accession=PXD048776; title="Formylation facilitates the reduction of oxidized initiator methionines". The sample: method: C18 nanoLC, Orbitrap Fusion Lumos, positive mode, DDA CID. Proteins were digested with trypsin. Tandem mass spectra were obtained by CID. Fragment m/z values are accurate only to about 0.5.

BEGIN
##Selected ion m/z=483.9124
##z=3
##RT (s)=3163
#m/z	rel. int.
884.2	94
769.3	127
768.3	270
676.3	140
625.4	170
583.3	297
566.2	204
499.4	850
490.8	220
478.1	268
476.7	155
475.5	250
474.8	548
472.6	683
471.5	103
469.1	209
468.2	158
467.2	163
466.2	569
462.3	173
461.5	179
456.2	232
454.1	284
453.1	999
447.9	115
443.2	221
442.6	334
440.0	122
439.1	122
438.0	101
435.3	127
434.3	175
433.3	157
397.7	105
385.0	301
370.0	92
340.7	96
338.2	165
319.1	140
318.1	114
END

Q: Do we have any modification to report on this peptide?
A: No.

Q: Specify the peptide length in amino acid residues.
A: 11 residues in total.

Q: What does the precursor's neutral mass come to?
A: Taking the proton mass 1.00728 off the m/z and then multiplying by 3 gives 1448.715 Da.

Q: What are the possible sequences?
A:
1. RWLEANNIDYR - very strong

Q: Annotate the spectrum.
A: 338.2 (y(2)) | 340.7 (y(5) 2+) | 397.7 (y(6) 2+) | 433.3 (y(7) 2+) | 442.6 (b(7) 2+) | 453.1 (y(3)) | 454.1 (y(3) isotope) | 456.2 (b(3)) | 478.1 (precursor-H2O 3+) | 499.4 (b(8) 2+) | 566.2 (y(4)) | 884.2 (b(7))